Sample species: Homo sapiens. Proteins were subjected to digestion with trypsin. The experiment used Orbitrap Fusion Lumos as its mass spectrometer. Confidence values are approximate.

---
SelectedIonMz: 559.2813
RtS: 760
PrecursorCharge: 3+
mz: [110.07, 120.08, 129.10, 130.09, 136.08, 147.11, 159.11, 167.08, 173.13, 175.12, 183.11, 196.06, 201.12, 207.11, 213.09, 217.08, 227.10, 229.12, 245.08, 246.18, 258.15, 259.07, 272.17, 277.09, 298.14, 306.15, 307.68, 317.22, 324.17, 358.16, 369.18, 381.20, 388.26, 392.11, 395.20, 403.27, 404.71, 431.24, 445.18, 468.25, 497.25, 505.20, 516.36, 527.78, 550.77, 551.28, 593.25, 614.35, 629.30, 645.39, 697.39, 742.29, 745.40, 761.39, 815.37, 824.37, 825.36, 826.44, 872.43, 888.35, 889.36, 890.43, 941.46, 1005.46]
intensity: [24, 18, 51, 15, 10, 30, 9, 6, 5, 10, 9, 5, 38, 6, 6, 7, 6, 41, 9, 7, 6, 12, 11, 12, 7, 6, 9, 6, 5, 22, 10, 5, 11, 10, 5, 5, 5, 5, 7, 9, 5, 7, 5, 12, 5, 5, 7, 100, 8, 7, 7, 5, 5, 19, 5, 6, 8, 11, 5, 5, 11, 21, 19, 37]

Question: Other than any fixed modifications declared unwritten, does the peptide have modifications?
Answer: No, nothing to report.

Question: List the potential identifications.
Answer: SVHSFAADSEELKQK (confidence 0.99)

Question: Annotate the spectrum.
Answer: y1-H2O at 129.10, y1 at 147.11, imm H at 110.07, imm F at 120.08, y1-NH3 at 130.09, a2 at 159.11, b6 at 629.30, y5 at 645.39, b3-H2O at 306.15, y2-NH3 at 258.15, b3 at 324.17, y10-NH3++ at 551.28, b8 at 815.37, y7++ at 431.24, y13+++ at 497.25, y4 at 516.36, y3 at 403.27, y10-H2O++ at 550.77
Apparently also in the isolation window: IDEM[+15.9949]PEAAVK, 2+, precursor 559.78. Ions: b2 at 229.12, y2 at 246.18, y3 at 317.22, b3 at 358.16, y4 at 388.26, b4 at 505.20, y6 at 614.35, y7 at 761.39, y8 at 890.43, y9 at 1005.46